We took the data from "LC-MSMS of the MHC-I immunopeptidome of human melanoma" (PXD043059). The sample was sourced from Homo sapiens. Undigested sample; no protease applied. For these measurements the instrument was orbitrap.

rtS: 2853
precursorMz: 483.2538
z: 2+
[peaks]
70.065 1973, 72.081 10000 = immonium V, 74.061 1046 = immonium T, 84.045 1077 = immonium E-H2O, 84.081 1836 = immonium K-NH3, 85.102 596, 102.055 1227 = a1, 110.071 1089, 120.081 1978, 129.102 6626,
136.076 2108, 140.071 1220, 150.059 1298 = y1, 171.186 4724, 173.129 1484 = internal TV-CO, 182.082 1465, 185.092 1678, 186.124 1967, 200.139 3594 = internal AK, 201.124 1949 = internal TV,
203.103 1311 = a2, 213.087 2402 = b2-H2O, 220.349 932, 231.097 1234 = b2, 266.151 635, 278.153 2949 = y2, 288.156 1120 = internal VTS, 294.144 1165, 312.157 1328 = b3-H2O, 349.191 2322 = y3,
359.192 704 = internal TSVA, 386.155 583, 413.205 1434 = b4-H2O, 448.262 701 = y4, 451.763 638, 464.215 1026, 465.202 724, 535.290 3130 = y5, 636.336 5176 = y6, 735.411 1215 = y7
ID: ETVTSVAKM
Confidence in the match: 0.99
Explained intensity: 61%; Bond coverage: 7 of 8; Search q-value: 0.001; Organism: Homo sapiens; Order not fixed by the main ion series: E1-T2